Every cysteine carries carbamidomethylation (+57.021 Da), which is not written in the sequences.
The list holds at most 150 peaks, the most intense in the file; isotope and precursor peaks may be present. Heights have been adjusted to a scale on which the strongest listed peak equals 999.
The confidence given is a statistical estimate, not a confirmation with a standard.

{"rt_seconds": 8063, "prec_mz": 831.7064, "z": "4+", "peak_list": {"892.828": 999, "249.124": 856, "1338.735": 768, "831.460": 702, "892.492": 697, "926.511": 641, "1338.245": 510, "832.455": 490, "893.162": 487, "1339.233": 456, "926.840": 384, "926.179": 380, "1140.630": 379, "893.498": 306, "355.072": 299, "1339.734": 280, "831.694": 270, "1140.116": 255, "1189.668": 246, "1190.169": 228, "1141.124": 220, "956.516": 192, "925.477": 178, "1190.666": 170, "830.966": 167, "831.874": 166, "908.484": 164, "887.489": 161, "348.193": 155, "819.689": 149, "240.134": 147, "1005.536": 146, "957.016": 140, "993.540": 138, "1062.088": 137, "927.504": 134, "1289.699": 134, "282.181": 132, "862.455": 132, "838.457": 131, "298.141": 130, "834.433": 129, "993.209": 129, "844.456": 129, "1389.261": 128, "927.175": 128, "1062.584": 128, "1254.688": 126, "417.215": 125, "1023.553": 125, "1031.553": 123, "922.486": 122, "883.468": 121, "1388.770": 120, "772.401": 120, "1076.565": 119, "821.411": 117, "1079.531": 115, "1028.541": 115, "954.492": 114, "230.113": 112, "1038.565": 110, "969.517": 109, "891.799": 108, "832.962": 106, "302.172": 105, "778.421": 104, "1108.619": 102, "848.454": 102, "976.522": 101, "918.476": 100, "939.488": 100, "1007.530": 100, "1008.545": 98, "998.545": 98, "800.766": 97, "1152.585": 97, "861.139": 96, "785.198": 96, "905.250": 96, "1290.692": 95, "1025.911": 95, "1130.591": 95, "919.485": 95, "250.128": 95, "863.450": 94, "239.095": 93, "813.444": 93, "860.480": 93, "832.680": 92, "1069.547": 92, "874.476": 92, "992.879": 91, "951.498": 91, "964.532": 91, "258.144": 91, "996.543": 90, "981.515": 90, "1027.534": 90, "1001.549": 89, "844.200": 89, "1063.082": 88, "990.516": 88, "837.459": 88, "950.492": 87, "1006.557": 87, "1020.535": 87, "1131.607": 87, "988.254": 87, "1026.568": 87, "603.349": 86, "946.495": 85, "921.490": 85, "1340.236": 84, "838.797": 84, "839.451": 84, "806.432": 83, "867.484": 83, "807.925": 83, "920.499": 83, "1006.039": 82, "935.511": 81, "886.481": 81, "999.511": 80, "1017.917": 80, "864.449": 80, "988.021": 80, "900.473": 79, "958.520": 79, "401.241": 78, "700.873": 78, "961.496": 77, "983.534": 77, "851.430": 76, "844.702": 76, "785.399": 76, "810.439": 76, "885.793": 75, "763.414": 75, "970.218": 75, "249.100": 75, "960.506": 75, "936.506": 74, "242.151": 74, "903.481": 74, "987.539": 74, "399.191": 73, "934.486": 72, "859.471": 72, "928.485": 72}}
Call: TFVSITPAEVGVLVGKDRSSFFVNGLTLGGQK (probable)
Modifications: none; Monoisotopic mass: 3322.7925 Da; Mass error: +1.2 ppm; Matched intensity: 48%; Source protein: Profilin-1 (Pfn1, P62962); Observed mass: 3322.796 Da
Peak annotations: 603.349 y6, 302.172 y6^2+, 887.489 y9, 1005.536 y19^2+, 1062.088 y20^2+, 1140.116 y22^2+, 1189.668 y23^2+, 1289.699 y25^2+, 1338.245 y26^2+, 892.492 y26^3+, 1388.770 y27^2+, 926.179 y27^3+, 992.879 y29^3+, 1025.911 y30^3+, 249.124 b2, 348.193 b3, 946.495 b9, 935.511 b18^2+, 258.144 y2-NH3, 969.517 y10-NH3, 918.476 y17-H2O^2+, 996.543 y19-H2O^2+, 417.215 b4-H2O, 928.485 b9-H2O, 1027.534 b10-H2O, 848.454 b17-H2O^2+, 298.141 int. PAE, 399.191 int. TPAE, 401.241 int. VSIT, 250.128 b2 isotope, 892.828 y26^3+ isotope, 893.162 y26^3+ 2nd isotope, 893.498 y26^3+ 3rd isotope, 926.511 y27^3+ isotope, 926.840 y27^3+ 2nd isotope, 927.175 y27^3+ 3rd isotope, 993.209 y29^3+ isotope, 993.540 y29^3+ 2nd isotope, 1006.039 y19^2+ isotope, 1028.541 b10-H2O isotope, 1062.584 y20^2+ isotope, 1063.082 y20^2+ 2nd isotope, 1190.169 y23^2+ isotope, 1190.666 y23^2+ 2nd isotope, 1338.735 y26^2+ isotope, 1339.233 y26^2+ 2nd isotope, 1339.734 y26^2+ 3rd isotope, 1389.261 y27^2+ isotope

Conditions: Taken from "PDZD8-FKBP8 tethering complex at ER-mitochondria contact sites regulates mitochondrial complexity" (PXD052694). Biological source: Mus musculus. Recorded for this sample: strain: Neuro2a; material: cells; genotype: Pdzd8-V5-TurboID knock-in; treatment: biotin; dose: 50 µM; time: 30 min; medium: DMEM complete; extract: streptavidin-enriched biotinylated peptides. For digestion, trypsin was used. Measured on Q Exactive.